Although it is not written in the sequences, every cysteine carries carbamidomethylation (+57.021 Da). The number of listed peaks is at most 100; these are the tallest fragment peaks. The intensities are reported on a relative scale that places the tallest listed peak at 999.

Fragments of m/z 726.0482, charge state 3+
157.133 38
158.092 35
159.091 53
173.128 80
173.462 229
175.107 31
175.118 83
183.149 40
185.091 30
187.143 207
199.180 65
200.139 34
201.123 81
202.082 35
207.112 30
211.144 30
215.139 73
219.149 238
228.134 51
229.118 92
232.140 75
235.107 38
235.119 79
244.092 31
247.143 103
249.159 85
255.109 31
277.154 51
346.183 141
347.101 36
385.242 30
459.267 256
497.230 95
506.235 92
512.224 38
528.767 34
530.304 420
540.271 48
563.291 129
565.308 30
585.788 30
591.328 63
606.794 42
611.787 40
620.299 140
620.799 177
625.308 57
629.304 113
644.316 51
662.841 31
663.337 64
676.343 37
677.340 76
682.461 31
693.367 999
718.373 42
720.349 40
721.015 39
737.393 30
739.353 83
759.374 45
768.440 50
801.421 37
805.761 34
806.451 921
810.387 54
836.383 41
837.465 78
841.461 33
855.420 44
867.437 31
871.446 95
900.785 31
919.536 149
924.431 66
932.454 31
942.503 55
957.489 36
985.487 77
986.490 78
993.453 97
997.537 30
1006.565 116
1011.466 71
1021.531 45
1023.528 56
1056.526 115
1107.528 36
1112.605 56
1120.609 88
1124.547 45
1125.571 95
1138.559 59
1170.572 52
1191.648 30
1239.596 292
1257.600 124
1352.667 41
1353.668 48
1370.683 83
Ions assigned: 175.118 -> y1 | 232.140 -> y2 | 346.183 -> y3 | 459.267 -> y4 | 530.304 -> y5 | 693.367 -> y6 | 806.451 -> y7 | 919.536 -> y8 | 1006.565 -> y9 | 1120.609 -> y10 | 1191.648 -> y11 | 247.143 -> b2 | 644.316 -> b5 | 871.446 -> b7 | 985.487 -> b8 | 1056.526 -> b9 | 528.767 -> b9(2+) | 1170.572 -> b10 | 585.788 -> b10(2+) | 1257.600 -> b11 | 629.304 -> b11(2+) | 1370.683 -> b12 | 158.092 -> y1-17 | 676.343 -> y6-17 | 1239.596 -> b11-18 | 620.299 -> b11-18(2+) | 1352.667 -> b12-18 | 1353.668 -> b12-17 | 219.149 -> a2 | 957.489 -> a8 | 173.128 -> internal SI-28 | 200.139 -> internal NL-28 | 201.123 -> internal SI | 202.082 -> internal NS | 207.112 -> internal YA-28 | 228.134 -> internal NL | 235.107 -> internal YA | 235.119 -> internal PH | 249.159 -> internal IY-28 | 277.154 -> internal IY | 512.224 -> internal PHYN | 625.308 -> internal PHYNL | 739.353 -> internal PHYNLN | 620.799 -> b11-18(2+) M+1 | 986.490 -> b8 M+1
Proposed peptide: FVPHYNLNANSIIYALNGR
How sure: 0.99
Elemental formula: C100H150N28O27
Theoretical neutral mass: 2175.1225 Da
Mass error: +0.1 ppm
Explained intensity: 66%
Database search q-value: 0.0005
Observed mass: 2175.123 Da
Order not fixed by the main ion series: F1-V2, P3-Y5, N6-L7

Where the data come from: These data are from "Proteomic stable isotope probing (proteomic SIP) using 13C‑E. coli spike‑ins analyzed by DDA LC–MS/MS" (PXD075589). Conditions of this sample: organism: mouse gut microbiome with Escherichia coli spike-in; material: feces peptides spiked with E. coli peptides; treatment: 13C-labeled E. coli peptide spike-in; dose: 2 atom% 13C. Proteolysis: trypsin. The instrument was Orbitrap Fusion, and the fragmentation method was HCD.